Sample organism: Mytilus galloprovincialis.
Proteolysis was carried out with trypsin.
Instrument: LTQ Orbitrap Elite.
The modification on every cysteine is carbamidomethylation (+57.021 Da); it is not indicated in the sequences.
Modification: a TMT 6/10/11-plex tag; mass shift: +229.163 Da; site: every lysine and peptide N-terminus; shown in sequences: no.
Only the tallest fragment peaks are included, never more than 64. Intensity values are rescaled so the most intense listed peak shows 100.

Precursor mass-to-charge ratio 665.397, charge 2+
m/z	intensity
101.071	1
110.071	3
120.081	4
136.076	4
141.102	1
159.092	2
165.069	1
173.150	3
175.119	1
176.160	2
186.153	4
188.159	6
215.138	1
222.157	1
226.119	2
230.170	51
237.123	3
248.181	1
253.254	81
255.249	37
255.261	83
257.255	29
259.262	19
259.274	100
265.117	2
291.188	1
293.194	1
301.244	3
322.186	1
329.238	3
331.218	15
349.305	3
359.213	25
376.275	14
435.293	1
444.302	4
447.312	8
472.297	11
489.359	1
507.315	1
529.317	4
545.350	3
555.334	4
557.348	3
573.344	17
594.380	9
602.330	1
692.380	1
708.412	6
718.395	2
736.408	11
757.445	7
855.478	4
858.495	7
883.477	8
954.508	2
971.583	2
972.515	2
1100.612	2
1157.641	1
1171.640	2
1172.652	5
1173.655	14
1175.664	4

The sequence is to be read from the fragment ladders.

The 2+ precursor ion, m/z 665.397, has neutral mass 1328.779 Da.

y series, reading in from the C-terminus, initial value water plus a proton (19.018):
y1 376.275: +357.257 = K(+229.16)
y2 447.312: +71.037 = A
y3 594.380: +147.068 = F
y4 757.445: +163.065 = Y
y5 858.495: +101.050 = T
y6 971.583: +113.088 = L/I
From the final y ion to the full peptide (MH+): 358.20 = E with the terminal +229.16

b series from the N-terminal end, starting value H+ (1.007):
b1 359.213: +358.206 = E with the terminal +229.16
b2 472.297: +113.084 = L/I
b3 573.344: +101.047 = T
b4 736.408: +163.064 = Y
b5 883.477: +147.069 = F
b6 954.508: +71.031 = A
The last b ion falls 357.27 short of MH+ minus water, which corresponds to K(+229.16)

The peptide assignment is EITYFAK, for which the calculated mass is 1328.775 Da. Telling L from I takes more than these masses.

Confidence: confident
Marked peaks: imm. F (120.081) | imm. Y (136.076) | tag ion (230.170) | a1+ (331.218) | b1+ (359.213) | y1+ (376.275) | a2+ (444.302) | y2+ (447.312) | b2+ (472.297) | a3+ (545.350) | b3-H2O+ (555.334) | b3+ (573.344) | y3+ (594.380) | a4+ (708.412) | b4-H2O+ (718.395) | b4+ (736.408) | y4+ (757.445) | a5+ (855.478) | y5+ (858.495) | b5+ (883.477) | b6+ (954.508) | y6+ (971.583)